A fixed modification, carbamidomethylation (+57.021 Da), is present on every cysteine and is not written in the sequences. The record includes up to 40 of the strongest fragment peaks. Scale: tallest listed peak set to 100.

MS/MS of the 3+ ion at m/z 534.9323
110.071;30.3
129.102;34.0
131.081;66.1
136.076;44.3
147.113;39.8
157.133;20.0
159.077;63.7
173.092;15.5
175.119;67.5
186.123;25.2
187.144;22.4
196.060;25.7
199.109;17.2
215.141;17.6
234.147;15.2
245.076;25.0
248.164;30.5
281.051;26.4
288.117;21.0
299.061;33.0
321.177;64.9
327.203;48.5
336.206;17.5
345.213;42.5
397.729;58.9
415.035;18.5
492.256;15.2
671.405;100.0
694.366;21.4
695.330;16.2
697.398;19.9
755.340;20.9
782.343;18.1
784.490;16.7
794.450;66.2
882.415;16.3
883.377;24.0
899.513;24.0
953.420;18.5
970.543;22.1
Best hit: SAEDETADLPTKPTK
Probability correct: 99%
Modifications: none
Molecular formula: C67H111N17O28
Monoisotopic mass: 1601.7784 Da
Precursor error: -2.1 ppm
Intensity explained: 41%
Taxon: Bos taurus
Precursor neutral mass: 1601.775 Da
Stretches of unproven order: S1-A2, D4-T6, P10-K12
Assignments:
- 129.10: y1-H2O+
- 131.08: a2+
- 147.11: y1+
- 159.08: b2+
- 248.16: y2+
- 288.12: b3+
- 327.20: y3-H2O+
- 336.21: y6++
- 345.21: y3+
- 671.41: y6+
- 784.49: y7+
- 899.51: y8+
- 970.54: y9+

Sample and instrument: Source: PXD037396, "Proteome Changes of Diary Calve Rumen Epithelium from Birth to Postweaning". Taxonomy: Bos taurus. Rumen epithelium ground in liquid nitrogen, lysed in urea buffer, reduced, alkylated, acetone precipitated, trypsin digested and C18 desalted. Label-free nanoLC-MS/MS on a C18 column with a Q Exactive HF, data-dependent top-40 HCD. The sample: strain: Holstein; material: rumen epithelium. Cleavage enzyme: trypsin. The peptide ions were fragmented by HCD; the mass spectrometer was Q Exactive HF.